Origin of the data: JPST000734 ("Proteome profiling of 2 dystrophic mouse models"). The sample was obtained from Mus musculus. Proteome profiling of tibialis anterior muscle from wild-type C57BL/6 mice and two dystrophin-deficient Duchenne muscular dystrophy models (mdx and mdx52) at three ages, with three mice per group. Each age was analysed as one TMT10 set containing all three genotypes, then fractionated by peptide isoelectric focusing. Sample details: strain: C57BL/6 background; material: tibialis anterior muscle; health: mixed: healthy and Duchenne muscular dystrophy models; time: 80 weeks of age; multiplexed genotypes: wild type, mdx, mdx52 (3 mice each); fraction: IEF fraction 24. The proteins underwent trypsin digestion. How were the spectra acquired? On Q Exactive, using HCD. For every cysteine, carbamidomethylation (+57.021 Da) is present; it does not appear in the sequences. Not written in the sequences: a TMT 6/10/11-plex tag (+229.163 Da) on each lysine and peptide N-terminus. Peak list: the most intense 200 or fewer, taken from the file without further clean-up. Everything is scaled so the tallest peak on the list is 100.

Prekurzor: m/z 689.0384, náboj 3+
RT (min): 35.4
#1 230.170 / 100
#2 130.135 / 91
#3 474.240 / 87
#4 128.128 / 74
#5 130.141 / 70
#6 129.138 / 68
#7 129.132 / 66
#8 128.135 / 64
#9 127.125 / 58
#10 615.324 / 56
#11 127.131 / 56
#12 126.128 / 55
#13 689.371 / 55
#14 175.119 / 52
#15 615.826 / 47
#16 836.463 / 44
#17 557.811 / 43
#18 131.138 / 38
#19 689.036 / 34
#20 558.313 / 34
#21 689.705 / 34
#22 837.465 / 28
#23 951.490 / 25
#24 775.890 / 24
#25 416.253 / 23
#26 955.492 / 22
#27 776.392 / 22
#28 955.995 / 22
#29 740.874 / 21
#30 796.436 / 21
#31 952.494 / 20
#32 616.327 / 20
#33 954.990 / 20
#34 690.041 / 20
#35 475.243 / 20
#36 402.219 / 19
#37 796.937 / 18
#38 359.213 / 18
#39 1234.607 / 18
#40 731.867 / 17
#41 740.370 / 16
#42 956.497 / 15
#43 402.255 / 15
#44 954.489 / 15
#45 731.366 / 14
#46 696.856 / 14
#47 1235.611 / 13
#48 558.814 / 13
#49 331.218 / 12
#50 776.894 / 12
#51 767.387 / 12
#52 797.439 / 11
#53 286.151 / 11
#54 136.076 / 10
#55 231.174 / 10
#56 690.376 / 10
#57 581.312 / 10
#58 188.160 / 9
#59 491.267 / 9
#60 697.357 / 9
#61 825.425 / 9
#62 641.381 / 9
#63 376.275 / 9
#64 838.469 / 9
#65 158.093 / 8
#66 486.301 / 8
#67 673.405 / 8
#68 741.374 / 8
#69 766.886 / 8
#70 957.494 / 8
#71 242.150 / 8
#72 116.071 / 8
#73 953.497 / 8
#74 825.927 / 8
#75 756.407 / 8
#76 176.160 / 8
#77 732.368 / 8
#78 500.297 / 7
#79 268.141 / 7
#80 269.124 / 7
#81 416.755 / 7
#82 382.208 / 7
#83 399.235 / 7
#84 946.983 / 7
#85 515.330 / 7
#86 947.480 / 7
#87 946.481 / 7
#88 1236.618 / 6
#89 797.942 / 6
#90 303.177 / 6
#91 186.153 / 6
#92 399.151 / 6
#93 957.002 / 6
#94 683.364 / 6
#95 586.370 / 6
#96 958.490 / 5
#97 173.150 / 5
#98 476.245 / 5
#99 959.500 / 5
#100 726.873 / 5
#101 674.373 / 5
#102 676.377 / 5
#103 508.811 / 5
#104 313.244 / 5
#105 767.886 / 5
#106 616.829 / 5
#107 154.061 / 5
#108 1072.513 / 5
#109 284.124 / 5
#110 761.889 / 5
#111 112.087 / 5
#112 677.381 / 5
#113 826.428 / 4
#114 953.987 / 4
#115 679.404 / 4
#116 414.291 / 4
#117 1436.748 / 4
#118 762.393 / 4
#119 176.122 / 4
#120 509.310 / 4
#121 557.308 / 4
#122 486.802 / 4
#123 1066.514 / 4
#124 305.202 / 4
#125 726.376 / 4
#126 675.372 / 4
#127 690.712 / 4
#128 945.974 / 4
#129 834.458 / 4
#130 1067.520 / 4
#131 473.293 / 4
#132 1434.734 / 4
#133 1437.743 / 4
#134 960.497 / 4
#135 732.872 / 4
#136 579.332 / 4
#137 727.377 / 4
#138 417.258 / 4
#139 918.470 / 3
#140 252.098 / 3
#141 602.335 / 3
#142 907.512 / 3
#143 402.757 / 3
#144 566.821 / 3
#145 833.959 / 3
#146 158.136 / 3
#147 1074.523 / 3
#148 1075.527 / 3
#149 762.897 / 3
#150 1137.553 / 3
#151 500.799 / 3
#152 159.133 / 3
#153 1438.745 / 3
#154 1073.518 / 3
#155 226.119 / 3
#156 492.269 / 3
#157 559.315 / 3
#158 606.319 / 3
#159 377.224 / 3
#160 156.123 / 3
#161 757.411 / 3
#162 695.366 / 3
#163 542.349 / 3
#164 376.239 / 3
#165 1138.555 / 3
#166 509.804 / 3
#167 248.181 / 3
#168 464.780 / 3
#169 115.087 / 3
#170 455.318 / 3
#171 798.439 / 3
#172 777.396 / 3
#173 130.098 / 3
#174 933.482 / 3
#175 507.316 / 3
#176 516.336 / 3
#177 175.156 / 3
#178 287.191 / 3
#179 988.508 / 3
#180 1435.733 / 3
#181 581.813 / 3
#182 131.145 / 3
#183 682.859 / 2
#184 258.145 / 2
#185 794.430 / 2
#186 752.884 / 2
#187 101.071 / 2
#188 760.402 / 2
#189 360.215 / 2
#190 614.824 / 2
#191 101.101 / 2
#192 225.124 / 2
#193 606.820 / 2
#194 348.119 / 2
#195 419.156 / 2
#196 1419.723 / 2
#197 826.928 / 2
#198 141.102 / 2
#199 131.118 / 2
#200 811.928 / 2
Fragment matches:
175.119 → y1
303.177 → y2
515.330 → y4
586.370 → y5
673.405 → y6
836.463 → y7
951.490 → y8
1066.514 → y9
1137.553 → y10
1234.607 → y11
796.436 → y12^2+
359.213 → b1
474.240 → b2
416.253 → b3^2+
464.780 → b4^2+
500.297 → b5^2+
557.811 → b6^2+
615.324 → b7^2+
696.856 → b8^2+
740.370 → b9^2+
775.890 → b10^2+
825.425 → b11^2+
158.093 → y1-NH3
286.151 → y2-NH3
399.235 → y3-NH3
933.482 → y8-H2O
606.319 → b7-H2O^2+
731.366 → b9-H2O^2+
766.886 → b10-H2O^2+
331.218 → a1
683.364 → parent-NH3^3+
689.036 → parent^3+
242.150 → int. LQ
258.145 → int. SAV
284.124 → int. PAD
399.151 → int. PADD
455.318 → int. KP
473.293 → int. DK
641.381 → int. DKPA
101.071 → immonium Q
112.087 → immonium R-NH3
136.076 → immonium Y
230.170 → cleaved tag
126.128 → reporter ion
127.125 → reporter ion
127.131 → reporter ion
128.128 → reporter ion
128.135 → reporter ion
129.132 → reporter ion
129.138 → reporter ion
130.135 → reporter ion
130.141 → reporter ion
131.138 → reporter ion
131.145 → reporter ion
176.122 → y1 13C
231.174 → cleaved tag 13C
360.215 → b1 13C
416.755 → b3^2+ 13C
417.258 → b3^2+ 13C2
475.243 → b2 13C
476.245 → b2 13C2
500.799 → b5^2+ 13C
516.336 → y4 13C
558.313 → b6^2+ 13C
558.814 → b6^2+ 13C2
559.315 → b6^2+ 13C3
606.820 → b7-H2O^2+ 13C
615.826 → b7^2+ 13C
616.327 → b7^2+ 13C2
616.829 → b7^2+ 13C3
689.371 → parent^3+ 13C
689.705 → parent^3+ 13C2
690.041 → parent^3+ 13C3
697.357 → b8^2+ 13C
731.867 → b9-H2O^2+ 13C
732.368 → b9-H2O^2+ 13C2
732.872 → b9-H2O^2+ 13C3
740.874 → b9^2+ 13C
741.374 → b9^2+ 13C2
767.387 → b10-H2O^2+ 13C
767.886 → b10-H2O^2+ 13C2
776.392 → b10^2+ 13C
776.894 → b10^2+ 13C2
777.396 → b10^2+ 13C3
796.937 → y12^2+ 13C
797.439 → y12^2+ 13C2
797.942 → y12^2+ 13C3
825.927 → b11^2+ 13C
826.428 → b11^2+ 13C2
826.928 → b11^2+ 13C3
837.465 → y7 13C
838.469 → y7 13C2
952.494 → y8 13C
953.497 → y8 13C2
1067.520 → y9 13C
1138.555 → y10 13C
1235.611 → y11 13C
1236.618 → y11 13C2
Proposed peptide: EDKPADDYSAVLQR - 99%
Chemical formula: C84[13C]8H147N21[15N]2O30
Mass error: +2.0 ppm
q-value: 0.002
Specificity: one end was not made by the enzyme
Order not fixed by the main ion series: none